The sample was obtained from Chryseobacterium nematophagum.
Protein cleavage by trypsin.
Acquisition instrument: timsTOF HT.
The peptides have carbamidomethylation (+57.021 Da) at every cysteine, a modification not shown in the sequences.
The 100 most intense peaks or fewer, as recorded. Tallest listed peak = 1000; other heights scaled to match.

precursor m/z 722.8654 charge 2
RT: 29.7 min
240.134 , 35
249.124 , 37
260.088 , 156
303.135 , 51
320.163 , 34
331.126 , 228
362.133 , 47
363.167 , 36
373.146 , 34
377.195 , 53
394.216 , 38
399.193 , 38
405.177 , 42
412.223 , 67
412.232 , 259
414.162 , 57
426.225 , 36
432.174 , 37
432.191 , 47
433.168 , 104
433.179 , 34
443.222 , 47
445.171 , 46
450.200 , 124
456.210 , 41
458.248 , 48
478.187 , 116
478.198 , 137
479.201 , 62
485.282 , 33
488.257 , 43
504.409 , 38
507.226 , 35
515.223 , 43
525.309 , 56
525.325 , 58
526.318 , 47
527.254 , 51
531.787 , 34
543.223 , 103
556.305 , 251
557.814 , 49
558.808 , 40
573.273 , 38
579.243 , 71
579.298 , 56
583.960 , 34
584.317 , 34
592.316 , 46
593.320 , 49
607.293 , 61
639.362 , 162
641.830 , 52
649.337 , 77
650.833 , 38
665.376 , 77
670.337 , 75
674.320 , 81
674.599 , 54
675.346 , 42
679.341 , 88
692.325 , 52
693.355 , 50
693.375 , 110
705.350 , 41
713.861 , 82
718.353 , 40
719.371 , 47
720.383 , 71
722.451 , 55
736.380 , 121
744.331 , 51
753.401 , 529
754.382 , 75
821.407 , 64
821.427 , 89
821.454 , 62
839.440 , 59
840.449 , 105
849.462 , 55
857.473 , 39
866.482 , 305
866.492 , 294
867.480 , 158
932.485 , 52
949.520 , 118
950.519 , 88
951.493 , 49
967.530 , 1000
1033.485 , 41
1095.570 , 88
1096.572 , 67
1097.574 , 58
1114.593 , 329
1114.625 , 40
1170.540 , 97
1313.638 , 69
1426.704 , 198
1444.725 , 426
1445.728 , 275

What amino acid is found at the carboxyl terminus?
Lysine, written K.

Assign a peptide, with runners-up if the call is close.
SGDAFTLNNIHQK
Posterior probability: 99%
Also possible: nothing close

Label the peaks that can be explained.
m/z 412.23: y3
m/z 525.31: y4
m/z 639.36: y5
m/z 753.40: y6
m/z 866.48: y7
m/z 967.53: y8
m/z 1114.59: y9
m/z 557.81: y9^2
m/z 593.32: y10^2
m/z 650.83: y11^2
m/z 679.34: y12^2
m/z 260.09: b3
m/z 331.13: b4
m/z 478.20: b5
m/z 579.24: b6
m/z 692.33: b7
m/z 1033.49: b10
m/z 1170.54: b11
m/z 736.38: y6-NH3
m/z 849.46: y7-NH3
m/z 949.52: y8-H2O
m/z 584.32: y10-H2O^2
m/z 641.83: y11-H2O^2
m/z 670.34: y12-H2O^2
m/z 674.32: b7-H2O
m/z 450.20: a5
m/z 713.86: precursor-H2O^2
m/z 1444.73: precursor
m/z 249.12: FT internal
m/z 320.16: AFT internal
m/z 443.22: TLNN internal
m/z 479.20: b5 iso1
m/z 867.48: y7 iso1
m/z 950.52: y8-H2O iso1
m/z 1445.73: precursor iso1

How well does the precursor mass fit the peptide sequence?
Using the theoretical m/z of 722.8626, one obtains an error of +3.9 ppm.

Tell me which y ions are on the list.
y3, y4, y5, y6, y7, y8, y9, y10, y11 and y12.

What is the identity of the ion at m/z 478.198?
The peak at m/z 478.198 is assigned to b5, which represents the first 5 residues (SGDAF), charge 1+.

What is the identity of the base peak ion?
For m/z 967.530, the assignment is y8: the last 8 residues (TLNNIHQK), charge 1+.